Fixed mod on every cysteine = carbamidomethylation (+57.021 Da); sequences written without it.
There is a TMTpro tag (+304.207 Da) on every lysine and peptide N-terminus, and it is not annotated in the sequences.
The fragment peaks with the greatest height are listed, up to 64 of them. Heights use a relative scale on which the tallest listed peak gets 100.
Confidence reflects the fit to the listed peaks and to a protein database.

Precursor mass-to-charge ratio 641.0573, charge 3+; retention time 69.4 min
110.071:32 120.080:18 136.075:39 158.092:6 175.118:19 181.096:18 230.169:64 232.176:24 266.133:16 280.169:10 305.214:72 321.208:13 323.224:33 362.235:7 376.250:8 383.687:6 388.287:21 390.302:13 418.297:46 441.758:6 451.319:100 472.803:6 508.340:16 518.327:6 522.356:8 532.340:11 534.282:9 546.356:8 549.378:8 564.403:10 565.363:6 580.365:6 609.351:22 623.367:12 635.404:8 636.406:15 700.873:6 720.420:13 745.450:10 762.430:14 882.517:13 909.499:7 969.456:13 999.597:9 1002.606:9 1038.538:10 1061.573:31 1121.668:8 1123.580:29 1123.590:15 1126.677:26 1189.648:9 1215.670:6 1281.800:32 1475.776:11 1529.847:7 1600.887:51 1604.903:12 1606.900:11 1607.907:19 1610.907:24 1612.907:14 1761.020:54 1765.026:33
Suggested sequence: IQTDFEKK - 0.99
PTMs: only the fixed ones
Formula: C69[13C]21H148N14[15N]6O24
Calculated monoisotopic mass: 1920.1502 Da
Matched intensity: 24%
Bond coverage: 6 of 7
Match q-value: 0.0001
Protein's organism: Mus musculus
Neutral mass: 1920.150 Da
Residues whose order the peaks leave open: T3-D4
Labelled peaks:
110.071 32 none
120.080 18 imm. F
136.075 39 none
158.092 6 none
175.118 19 none
181.096 18 none
230.169 64 none
232.176 24 none
266.133 16 none
280.169 10 none
305.214 72 whole tag
321.208 13 none
323.224 33 none
362.235 7 none
376.250 8 none
383.687 6 none
388.287 21 none
390.302 13 a1
418.297 46 b1
441.758 6 none
451.319 100 y1
472.803 6 none
508.340 16 none
518.327 6 none
522.356 8 none
532.340 11 none
534.282 9 none
546.356 8 b2
549.378 8 none
564.403 10 none
565.363 6 none
580.365 6 y4++
609.351 22 none
623.367 12 none
635.404 8 none
636.406 15 none
700.873 6 none
720.420 13 none
745.450 10 none
762.430 14 b4
882.517 13 none
909.499 7 b5
969.456 13 none
999.597 9 none
1002.606 9 none
1038.538 10 b6
1061.573 31 none
1121.668 8 none
1123.580 29 none
1123.590 15 none
1126.677 26 none
1189.648 9 none
1215.670 6 none
1281.800 32 none
1475.776 11 none
1529.847 7 none
1600.887 51 none
1604.903 12 none
1606.900 11 none
1607.907 19 none
1610.907 24 none
1612.907 14 none
1761.020 54 none
1765.026 33 none

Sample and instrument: The sample under study is from Mus musculus. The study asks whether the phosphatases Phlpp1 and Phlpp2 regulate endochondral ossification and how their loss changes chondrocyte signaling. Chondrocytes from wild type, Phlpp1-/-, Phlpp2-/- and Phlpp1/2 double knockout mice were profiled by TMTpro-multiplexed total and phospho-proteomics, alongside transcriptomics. Experimental condition: material: chondrocytes; extract: total protein (unenriched); fraction: 11. enzyme=trypsin. These spectra were measured on Orbitrap Fusion Lumos.